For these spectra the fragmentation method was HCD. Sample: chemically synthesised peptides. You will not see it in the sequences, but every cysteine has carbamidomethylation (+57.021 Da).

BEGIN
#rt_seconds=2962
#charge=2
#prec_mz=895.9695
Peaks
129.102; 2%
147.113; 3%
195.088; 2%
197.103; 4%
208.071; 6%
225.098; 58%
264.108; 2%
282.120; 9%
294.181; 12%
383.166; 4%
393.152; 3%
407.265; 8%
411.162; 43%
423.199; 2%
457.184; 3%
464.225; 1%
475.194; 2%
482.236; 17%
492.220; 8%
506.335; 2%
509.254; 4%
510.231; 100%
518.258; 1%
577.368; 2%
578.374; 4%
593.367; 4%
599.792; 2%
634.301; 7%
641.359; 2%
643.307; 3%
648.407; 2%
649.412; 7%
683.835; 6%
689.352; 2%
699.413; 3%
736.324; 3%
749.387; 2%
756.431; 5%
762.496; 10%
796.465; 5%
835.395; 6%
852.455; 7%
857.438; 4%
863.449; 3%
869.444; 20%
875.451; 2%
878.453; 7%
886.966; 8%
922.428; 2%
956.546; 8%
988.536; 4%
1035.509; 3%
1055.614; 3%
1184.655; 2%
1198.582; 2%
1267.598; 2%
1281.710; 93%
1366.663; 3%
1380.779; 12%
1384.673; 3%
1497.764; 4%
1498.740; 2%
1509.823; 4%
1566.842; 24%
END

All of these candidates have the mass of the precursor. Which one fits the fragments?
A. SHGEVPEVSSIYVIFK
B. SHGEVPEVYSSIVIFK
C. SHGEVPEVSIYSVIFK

Option C, SHGEVPEVSIYSVIFK.

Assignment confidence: very high
Peak assignments: 129.102 [y(1)-H2O]; 147.113 [y(1)]; 195.088 [internal HG]; 197.103 [a(2)]; 225.098 [b(2)]; 264.108 [b(3)-H2O]; 282.120 [b(3)]; 294.181 [y(2)]; 383.166 [a(4)]; 393.152 [b(4)-H2O]; 407.265 [y(3)]; 411.162 [b(4)]; 423.199 [internal HGEV]; 482.236 [a(5)]; 492.220 [b(5)-H2O]; 506.335 [y(4)]; 509.254 [b(10)-H2O(2+)]; 510.231 [b(5)]; 518.258 [b(10)(2+)]; 593.367 [y(5)]; 599.792 [b(11)(2+)]; 634.301 [b(12)-H2O(2+)]; 641.359 [y(11)(2+)]; 643.307 [b(12)(2+)]; 683.835 [b(13)-H2O(2+)]; 689.352 [internal PEVSIY]; 736.324 [b(7)]; 749.387 [b(14)(2+)]; 756.431 [y(6)]; 835.395 [b(8)]; 852.455 [y(15)(2+)]; 886.966 [precursor-H2O(2+)]; 922.428 [b(9)]; 956.546 [y(8)]; 1035.509 [b(10)]; 1055.614 [y(9)]; 1184.655 [y(10)]; 1198.582 [b(11)]; 1267.598 [b(12)-H2O]; 1281.710 [y(11)]; 1366.663 [b(13)-H2O]; 1380.779 [y(12)]; 1384.673 [b(13)]; 1497.764 [b(14)]; 1509.823 [y(13)]; 1566.842 [y(14)]